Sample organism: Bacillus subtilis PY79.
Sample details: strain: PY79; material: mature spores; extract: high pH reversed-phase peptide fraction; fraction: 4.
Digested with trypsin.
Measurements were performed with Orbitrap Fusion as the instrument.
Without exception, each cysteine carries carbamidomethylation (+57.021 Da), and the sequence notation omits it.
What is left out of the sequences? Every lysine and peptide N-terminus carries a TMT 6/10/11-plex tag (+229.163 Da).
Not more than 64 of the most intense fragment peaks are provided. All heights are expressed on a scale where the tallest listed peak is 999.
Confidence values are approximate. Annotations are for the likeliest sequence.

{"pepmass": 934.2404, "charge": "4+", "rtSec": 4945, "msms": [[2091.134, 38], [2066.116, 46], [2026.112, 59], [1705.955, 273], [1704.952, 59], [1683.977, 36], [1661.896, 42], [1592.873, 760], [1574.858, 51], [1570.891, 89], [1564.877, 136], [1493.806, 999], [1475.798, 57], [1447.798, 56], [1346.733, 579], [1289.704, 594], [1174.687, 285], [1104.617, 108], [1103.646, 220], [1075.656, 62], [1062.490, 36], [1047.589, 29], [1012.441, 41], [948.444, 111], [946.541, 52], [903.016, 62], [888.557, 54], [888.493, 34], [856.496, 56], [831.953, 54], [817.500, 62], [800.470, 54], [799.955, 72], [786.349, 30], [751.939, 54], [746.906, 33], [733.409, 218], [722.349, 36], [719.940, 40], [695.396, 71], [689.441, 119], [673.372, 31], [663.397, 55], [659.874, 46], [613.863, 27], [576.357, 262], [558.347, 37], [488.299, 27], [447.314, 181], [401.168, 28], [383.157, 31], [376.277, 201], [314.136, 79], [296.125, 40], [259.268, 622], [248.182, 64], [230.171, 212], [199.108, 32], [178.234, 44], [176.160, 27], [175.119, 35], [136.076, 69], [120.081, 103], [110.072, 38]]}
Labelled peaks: y1 +K (376.277), y2 +A (447.314), y3 +E (576.357), y4 +I (689.441), y5 +Q (817.500), y6 +E (946.541), y7 +T (1047.589), y8 +G (1104.617), b4 (888.557), b5²⁺ +S (488.299), b6 +Q (1103.646), b7 +A (1174.687), b8 +N(+0.98) (1289.704), b9 +G (1346.733), b10 +F (1493.806), b11 +V (1592.873), b12 +I (1705.955), b13²⁺ +V (903.016), y3-H2O (558.347), y5-NH3 (800.470), b10-H2O (1475.798), b11-H2O (1574.858), a6 (1075.656), a11 (1564.877), internal PT (199.108), internal DPT-H2O (296.125), internal DPT (314.136), internal PTDS (401.168), immonium F (120.081), immonium Y (136.076), cleaved tag (230.171)
Peptide: KATESQAN(+0.98)GFVIVFDPTDSYGTEQIEAK
How sure: confident, 98%
Modifications: deamidation on N8 | Elemental formula: C158[13C]12H264N35[15N]3O55 | Calculated mass: 3732.9343 Da | Explained intensity: 71% | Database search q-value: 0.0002 | Observed mass: 3732.932 Da